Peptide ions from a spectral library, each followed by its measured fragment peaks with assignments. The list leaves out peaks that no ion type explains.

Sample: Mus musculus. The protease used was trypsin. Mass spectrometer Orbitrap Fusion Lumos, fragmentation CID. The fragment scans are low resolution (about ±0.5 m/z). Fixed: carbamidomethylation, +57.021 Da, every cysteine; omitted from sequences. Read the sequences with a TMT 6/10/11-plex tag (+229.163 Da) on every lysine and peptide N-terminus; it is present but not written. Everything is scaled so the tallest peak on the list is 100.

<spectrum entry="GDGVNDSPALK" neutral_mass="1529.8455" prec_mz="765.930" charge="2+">
<Mz>1156.44 1155.59 1130.57 1129.62 1042.50 973.55 971.56 875.59 874.43 859.48 788.34 787.36 757.21 745.51 744.50 726.58 672.32 658.39 657.45 560.33 558.38 530.36 489.37 459.27 402.24 376.31</Mz>
<intensity>3 14 6 32 8 11 5 4 15 7 13 94 21 17 100 6 8 6 24 3 9 6 10 4 26 17</intensity>
<ann>"b10+ 13C" "b10+" "y9+ 13C" "y9+" "b9+" "y7+" "b8+" "b7+ 13C" "b7+" "y6+" "b6+ 13C" "b6+" "prec-H2O++" "y5+ 13C" "y5+" "y5-H2O+" "b5+" "y4+ 13C" "y4+" "y3+" "b4+" "a4+" "y2+" "b3+" "b2+" "y1+"</ann>
</spectrum>
Match probability: 99%